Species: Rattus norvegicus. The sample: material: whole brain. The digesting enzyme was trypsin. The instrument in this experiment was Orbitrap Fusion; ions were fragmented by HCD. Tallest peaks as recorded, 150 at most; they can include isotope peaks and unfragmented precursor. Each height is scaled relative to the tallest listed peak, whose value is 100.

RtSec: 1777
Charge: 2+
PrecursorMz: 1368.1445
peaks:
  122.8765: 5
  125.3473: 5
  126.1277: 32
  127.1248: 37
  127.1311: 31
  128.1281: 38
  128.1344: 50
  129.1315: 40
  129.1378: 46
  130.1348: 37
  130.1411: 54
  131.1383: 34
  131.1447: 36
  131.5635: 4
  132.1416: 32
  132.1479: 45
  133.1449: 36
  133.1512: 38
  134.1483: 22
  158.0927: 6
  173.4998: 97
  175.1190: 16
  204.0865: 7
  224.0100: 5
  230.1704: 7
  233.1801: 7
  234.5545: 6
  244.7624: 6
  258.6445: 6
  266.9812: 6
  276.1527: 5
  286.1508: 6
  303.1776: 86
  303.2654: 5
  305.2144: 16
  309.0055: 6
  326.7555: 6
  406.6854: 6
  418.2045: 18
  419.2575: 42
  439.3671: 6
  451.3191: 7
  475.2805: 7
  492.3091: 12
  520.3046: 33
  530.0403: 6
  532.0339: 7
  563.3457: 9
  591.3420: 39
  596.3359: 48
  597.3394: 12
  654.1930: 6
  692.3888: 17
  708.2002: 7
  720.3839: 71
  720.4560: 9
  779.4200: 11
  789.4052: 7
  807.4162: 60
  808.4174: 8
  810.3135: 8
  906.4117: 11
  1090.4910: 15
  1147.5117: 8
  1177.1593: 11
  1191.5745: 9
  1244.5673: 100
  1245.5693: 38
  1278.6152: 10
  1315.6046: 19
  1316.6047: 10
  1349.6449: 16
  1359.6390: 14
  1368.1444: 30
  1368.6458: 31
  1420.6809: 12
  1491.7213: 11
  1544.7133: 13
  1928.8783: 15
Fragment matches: 175.1190 = y1 | 303.1776 = y3 | 418.2045 = y4 | 906.4117 = y9 | 1090.4910 = y11 | 1147.5117 = y12 | 1244.5673 = y13 | 1315.6046 = y14 | 1544.7133 = y17 | 1928.8783 = y21 | 419.2575 = b1 | 520.3046 = b2 | 591.3420 = b3 | 720.3839 = b4 | 807.4162 = b5 | 1191.5745 = b9 | 1278.6152 = b10 | 1349.6449 = b11 | 1420.6809 = b12 | 1491.7213 = b13 | 158.0927 = y1-NH3 | 286.1508 = y3-NH3 | 789.4052 = b5-H2O | 492.3091 = a2 | 563.3457 = a3 | 692.3888 = a4 | 779.4200 = a5 | 1359.6390 = parent-NH3 2+ | 1368.1444 = parent 2+ | 305.2144 = cleaved tag | 126.1277 = reporter ion | 127.1248 = reporter ion | 127.1311 = reporter ion | 128.1281 = reporter ion | 128.1344 = reporter ion | 129.1315 = reporter ion | 129.1378 = reporter ion | 130.1348 = reporter ion | 130.1411 = reporter ion | 131.1383 = reporter ion | 131.1447 = reporter ion | 132.1416 = reporter ion | 132.1479 = reporter ion | 133.1449 = reporter ion | 133.1512 = reporter ion | 134.1483 = reporter ion | 808.4174 = b5 isotope | 1245.5693 = y13 isotope | 1316.6047 = y14 isotope | 1368.6458 = parent 2+ isotope
Match: [TMTpro]-NTAESPTGESAAAPGPSGSAC[Carbamidomethyl]LDAGR (confidence 0.99)
Elemental formula: C104[13C]7H180N32[15N]2O44S
Monoisotopic mass: 2734.2789 Da
Share of listed intensity explained: 82%
Measured neutral mass: 2734.274 Da